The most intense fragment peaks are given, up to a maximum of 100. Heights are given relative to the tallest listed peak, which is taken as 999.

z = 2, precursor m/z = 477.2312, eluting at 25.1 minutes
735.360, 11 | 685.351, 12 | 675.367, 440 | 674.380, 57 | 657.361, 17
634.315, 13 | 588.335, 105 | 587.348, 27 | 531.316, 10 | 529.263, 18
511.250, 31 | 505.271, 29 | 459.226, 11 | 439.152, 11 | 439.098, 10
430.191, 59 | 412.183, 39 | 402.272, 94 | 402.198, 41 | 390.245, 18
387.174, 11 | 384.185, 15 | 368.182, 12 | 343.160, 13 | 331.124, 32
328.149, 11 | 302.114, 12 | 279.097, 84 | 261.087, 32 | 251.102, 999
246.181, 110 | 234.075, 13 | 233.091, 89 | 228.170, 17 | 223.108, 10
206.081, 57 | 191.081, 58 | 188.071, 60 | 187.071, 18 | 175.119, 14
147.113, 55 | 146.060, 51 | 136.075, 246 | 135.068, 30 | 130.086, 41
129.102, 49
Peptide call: DYSGQ[Deamidated]GVVK
Chance of being right: 99%
Molecular formula: C41H64N10O16
Source protein: WD repeat-containing protein 1 (WDR1, O75083)
Location: 397-405
Precursor neutral mass: 952.448 Da
Order taken from the database: D1-Y2, G6-V7
Explained peaks:
y1	147.113
y2	246.181
y4	402.272
y5	531.316
y6	588.335
y7	675.367
b2	279.097
y1-H2O	129.102
y1-NH3	130.086
y2-H2O	228.170
y7-H2O	657.361
b2-H2O	261.087
a2	251.102
internal GQ[Deamidated]	187.071
internal SGQ[Deamidated]G	331.124
internal GQ[Deamidated]GV	343.160
Imm-Y	136.075

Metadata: Organism: Homo sapiens. Digestion of the proteins employed trypsin. Ions fragmented via HCD.